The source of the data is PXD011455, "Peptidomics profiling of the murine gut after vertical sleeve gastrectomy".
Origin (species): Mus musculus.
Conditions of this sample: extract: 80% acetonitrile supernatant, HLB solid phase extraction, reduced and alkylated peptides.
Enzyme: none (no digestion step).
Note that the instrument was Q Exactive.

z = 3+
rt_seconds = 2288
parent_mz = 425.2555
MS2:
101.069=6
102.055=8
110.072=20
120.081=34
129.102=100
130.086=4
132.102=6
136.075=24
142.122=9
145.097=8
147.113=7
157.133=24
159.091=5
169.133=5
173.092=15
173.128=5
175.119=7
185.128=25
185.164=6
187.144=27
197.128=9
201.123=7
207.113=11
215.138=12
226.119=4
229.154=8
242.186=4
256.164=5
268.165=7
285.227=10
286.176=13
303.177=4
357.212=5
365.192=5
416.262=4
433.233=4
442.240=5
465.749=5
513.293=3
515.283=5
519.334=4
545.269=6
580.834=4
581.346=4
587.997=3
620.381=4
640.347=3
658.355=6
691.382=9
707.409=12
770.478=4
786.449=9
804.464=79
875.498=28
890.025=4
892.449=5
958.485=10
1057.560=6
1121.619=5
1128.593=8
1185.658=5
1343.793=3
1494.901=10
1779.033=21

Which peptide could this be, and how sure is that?
ITALAPSTMKIK (0.99)

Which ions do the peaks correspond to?
129.102 -> y1-H2O | 130.086 -> y1-NH3 | 147.113 -> y1 | 187.144 -> a2 | 197.128 -> b2-H2O | 215.138 -> b2 | 242.186 -> y2-H2O | 256.164 -> internal-ALA | 268.165 -> b3-H2O | 286.176 -> b3 | 357.212 -> internal-TALA | 519.334 -> y4 | 580.834 -> y11++ | 620.381 -> y5 | 658.355 -> internal-PSTMKI | 707.409 -> y6 | 786.449 -> y7-H2O | 804.464 -> y7 | 875.498 -> y8

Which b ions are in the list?
b2 and b3.

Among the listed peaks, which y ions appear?
y1, y4, y5, y6, y7, y8 and y11.